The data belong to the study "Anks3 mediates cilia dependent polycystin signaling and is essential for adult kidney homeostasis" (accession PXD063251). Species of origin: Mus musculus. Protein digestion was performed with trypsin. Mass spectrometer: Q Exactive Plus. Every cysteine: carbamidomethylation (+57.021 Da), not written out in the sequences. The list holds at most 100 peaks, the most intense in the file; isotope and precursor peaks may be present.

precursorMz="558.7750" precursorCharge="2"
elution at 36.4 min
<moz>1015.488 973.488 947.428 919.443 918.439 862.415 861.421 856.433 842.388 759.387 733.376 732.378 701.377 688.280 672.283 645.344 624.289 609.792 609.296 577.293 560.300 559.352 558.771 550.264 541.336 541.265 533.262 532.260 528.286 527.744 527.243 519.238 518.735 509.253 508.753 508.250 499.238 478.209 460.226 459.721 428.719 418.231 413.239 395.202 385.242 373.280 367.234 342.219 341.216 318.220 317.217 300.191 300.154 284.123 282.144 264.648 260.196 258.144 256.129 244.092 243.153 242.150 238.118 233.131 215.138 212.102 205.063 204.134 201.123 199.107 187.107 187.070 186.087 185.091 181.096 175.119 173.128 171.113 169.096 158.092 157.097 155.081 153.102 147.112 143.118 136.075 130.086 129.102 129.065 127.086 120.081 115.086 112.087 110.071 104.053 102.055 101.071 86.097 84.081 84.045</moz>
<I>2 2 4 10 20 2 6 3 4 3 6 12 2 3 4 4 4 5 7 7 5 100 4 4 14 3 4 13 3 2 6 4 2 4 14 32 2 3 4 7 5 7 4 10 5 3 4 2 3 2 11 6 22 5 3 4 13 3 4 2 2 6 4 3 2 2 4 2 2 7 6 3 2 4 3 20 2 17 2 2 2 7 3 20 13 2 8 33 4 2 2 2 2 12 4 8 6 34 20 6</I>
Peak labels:
m/z 84.045: Imm-E-H2O
m/z 86.097: Imm-L/I
m/z 102.055: Imm-E
m/z 110.071: Imm-H
m/z 112.087: Imm-R-NH3
m/z 136.075: Imm-Y
m/z 158.092: y1-NH3
m/z 171.113: a2
m/z 175.119: y1
m/z 181.096: b2-H2O
m/z 199.107: b2
m/z 238.118: b3-H2O
m/z 256.129: b3
m/z 284.123: int(PGE)
m/z 395.202: y3
m/z 459.721: y8^2
m/z 460.226: y8^2 iso1
m/z 499.238: y9-H2O^2
m/z 508.250: y9^2
m/z 508.753: y9^2 iso1
m/z 509.253: y9^2 iso2
m/z 532.260: y4
m/z 533.262: y4 iso1
m/z 550.264: parent-NH3^2
m/z 558.771: parent^2
m/z 645.344: y5
m/z 732.378: y6
m/z 733.376: y6 iso1
m/z 861.421: y7
m/z 918.439: y8
m/z 919.443: y8 iso1
m/z 1015.488: y9
Hits:
1) TPGESLHGYR (0.99)
Chemical formula: C48H73N15O16
Calculated monoisotopic mass: 1115.5360 Da
Explained intensity: 38%
Cleavages seen: 8 of 9
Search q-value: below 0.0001
Taxon: Mus musculus
Measured neutral mass: 1115.535 Da